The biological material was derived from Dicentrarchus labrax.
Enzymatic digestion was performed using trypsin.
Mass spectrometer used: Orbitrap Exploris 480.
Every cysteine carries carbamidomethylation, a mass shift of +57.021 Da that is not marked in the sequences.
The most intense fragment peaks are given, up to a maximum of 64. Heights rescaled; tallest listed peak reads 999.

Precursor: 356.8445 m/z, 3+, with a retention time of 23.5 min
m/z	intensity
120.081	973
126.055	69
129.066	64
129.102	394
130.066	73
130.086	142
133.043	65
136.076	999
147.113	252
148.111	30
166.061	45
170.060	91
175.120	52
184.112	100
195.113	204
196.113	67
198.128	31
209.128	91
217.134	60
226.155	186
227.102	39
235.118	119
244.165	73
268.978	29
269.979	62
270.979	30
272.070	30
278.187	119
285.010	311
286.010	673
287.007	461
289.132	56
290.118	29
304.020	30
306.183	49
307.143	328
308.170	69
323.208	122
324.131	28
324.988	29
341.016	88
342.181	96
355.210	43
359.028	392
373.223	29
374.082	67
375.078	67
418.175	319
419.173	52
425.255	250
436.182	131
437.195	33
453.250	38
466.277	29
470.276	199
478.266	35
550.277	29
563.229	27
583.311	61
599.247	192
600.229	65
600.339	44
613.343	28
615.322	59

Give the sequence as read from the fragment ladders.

Precursor: m/z 356.8445; charge: 3+; neutral mass: 1067.512 Da.

y series, C-terminal end first, starting from the mass of water plus a proton (19.018):
y1 147.113: +128.095 = K
y2 307.143: +160.030 = C(+57.02)
y3 436.182: +129.039 = E
y4 599.247: +163.065 = Y
Interval from the last y ion to the full peptide (MH+): 469.27 = a gap (residues unknown)

b series from the N-terminal end, starting value H+ (1.007):
b2 226.155: +225.148 = perhaps K + P (order unknown)
b3 323.208: +97.053 = P
b4 470.276: +147.068 = F

Putting the steps together: {225.148}PFYECK. This is not a full sequence.

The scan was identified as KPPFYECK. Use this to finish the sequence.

225.148 = KP (calculated 225.148)
Calculated mass 1067.511 Da; observed 1067.512 Da.

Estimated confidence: 99%
Annotated peaks: immonium F (120.08), y1-H2O (129.10), y1-NH3 (130.09), immonium C(cam) (133.04), immonium Y (136.08), y1 (147.11), internal PP (195.11), b2-NH3 (209.13), b2 (226.16), y2-H2O (289.13), y2-NH3 (290.12), b3-NH3 (306.18), y2 (307.14), b5-H2O²⁺ (308.17), b3 (323.21), internal PPF (342.18), y3-H2O (418.18), y3 (436.18), b4-NH3 (453.25), b4 (470.28), y4 (599.25), b5-H2O (615.32)